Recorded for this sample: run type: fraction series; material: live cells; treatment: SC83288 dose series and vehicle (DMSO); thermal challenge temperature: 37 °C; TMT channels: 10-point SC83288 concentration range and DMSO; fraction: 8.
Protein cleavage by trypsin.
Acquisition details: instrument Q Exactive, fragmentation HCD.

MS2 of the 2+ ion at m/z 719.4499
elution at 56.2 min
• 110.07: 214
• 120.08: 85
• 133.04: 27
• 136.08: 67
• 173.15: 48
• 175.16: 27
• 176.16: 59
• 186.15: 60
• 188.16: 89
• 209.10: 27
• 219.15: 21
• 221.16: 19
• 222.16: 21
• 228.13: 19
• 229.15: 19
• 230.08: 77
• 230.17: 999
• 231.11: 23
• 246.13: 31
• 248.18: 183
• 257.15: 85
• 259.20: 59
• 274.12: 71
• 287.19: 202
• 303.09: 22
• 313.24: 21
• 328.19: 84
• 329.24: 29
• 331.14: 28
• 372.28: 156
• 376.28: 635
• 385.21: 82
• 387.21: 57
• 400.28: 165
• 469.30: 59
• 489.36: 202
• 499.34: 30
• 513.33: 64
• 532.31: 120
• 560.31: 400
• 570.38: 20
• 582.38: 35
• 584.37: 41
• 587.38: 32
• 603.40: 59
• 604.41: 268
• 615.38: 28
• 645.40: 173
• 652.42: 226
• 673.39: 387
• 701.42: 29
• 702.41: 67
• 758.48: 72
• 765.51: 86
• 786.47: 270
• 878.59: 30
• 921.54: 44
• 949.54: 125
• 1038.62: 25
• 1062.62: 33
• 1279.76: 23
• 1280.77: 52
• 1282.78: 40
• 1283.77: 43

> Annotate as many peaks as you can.
y1 +K[TMT6plex]: 376.28
y2 +L: 489.36
y3 +Y: 652.42
y4 +I: 765.51
y5 +L: 878.59
y6 +C[Carbamidomethyl]: 1038.62
b1 +[TMT6plex]-G: 287.19
b2 +L: 400.28
b3 +C[Carbamidomethyl]: 560.31
b4 +L: 673.39
b5 +I: 786.47
b6 +Y: 949.54
b7 +L: 1062.62
a1: 259.20
a2: 372.28
a3: 532.31
a4: 645.40
a5: 758.48
a6: 921.54
int. LC[Carbamidomethyl]-CO: 246.13
int. LC[Carbamidomethyl]: 274.12
int. LC[Carbamidomethyl]L: 387.21
imm C(cam): 133.04
imm Y: 136.08
intact tag: 230.17

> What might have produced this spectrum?
[TMT6plex]-GLC[Carbamidomethyl]LIYLK[TMT6plex]
P(correct): 0.99
Next best: none found